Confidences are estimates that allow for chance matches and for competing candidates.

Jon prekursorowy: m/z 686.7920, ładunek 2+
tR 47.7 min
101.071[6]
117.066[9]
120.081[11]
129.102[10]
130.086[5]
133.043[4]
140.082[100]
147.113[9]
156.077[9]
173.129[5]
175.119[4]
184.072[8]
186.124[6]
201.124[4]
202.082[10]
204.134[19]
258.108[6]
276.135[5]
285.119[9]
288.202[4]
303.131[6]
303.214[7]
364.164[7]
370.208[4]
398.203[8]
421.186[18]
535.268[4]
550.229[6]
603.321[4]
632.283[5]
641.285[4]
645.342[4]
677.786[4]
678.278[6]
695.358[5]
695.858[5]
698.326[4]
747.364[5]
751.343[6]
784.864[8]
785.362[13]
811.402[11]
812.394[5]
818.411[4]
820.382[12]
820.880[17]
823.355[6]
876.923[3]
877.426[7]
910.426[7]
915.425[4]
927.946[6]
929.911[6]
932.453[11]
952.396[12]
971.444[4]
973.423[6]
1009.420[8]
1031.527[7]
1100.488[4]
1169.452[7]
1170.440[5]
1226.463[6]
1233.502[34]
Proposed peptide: [+42.0106]-PFQC[+57.0215]TFEGC[+57.0215]GK (probable, 90%)
Modified residues: acetylation on the N-terminus, carbamidomethylation on C4 and carbamidomethylation on C9
Chemical formula: C59H85N15O19S2
Mass error: +7.8 ppm
Backbone bonds with an ion: 6 of 10
Measured neutral mass: 1371.569 Da
Ion assignments:
101.071,immonium Q
120.081,immonium F
129.102,y1-18
130.086,y1-17
133.043,immonium C(cam)
147.113,y1
186.124,y2-18
204.134,y2
364.164,y3
421.186,y4
550.229,y5
677.786,prec-18^2+
678.278,prec-17^2+
823.355,b6
952.396,b7
1009.420,b8
1169.452,b9
1226.463,b10
1233.502,y10

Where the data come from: This one is from Homo sapiens. Cleaved with trypsin. The fragments were produced by HCD.